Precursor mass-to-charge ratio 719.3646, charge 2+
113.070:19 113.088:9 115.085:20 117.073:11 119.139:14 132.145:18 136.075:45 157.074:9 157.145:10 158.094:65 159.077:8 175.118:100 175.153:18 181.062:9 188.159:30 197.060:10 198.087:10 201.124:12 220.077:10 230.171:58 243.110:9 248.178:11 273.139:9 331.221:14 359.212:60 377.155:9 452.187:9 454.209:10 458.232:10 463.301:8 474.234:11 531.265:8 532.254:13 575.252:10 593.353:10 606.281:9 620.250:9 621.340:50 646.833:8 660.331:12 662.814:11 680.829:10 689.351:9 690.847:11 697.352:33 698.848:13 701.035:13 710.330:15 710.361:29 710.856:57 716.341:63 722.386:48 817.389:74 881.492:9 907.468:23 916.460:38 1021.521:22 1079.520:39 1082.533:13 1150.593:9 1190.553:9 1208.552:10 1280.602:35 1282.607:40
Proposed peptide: [TMT6plex]-EYVTGQGGQNR (confident, 99%)
Monoisotopic mass: 1436.7211 Da
Explained intensity: 60%
Backbone bonds with an ion: 8 of 10
Source protein: CAP-Gly domain-containing protein (HaLaN_07622, A0A699YP04)
Protein positions: 18-28
Annotated peaks: 136.075 [imm(Y)], 158.094 [y1-NH3], 159.077 [int(TG)], 175.118 [y1], 201.124 [int(VT)], 230.171 [intact tag], 243.110 [int(QN)], 331.221 [a1], 359.212 [b1], 474.234 [y4], 531.265 [y5], 593.353 [a3], 621.340 [b3], 710.361 [precursor-H2O++], 710.856 [precursor-NH3++], 716.341 [y7], 722.386 [b4], 817.389 [y8], 907.468 [b6], 916.460 [y9], 1021.521 [b8], 1079.520 [y10]

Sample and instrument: The sample: organism: Haematococcus pluvialis; material: extracellular vesicles from culture medium; treatment: high light (350 µmol/m2/s) and sodium acetate (45 mM) stress; extract: exosome protein extraction kit, tryptic peptides; method: TMT labelling, HPLC fractionation, LC-MS/MS. Enzyme used for proteolysis: trypsin.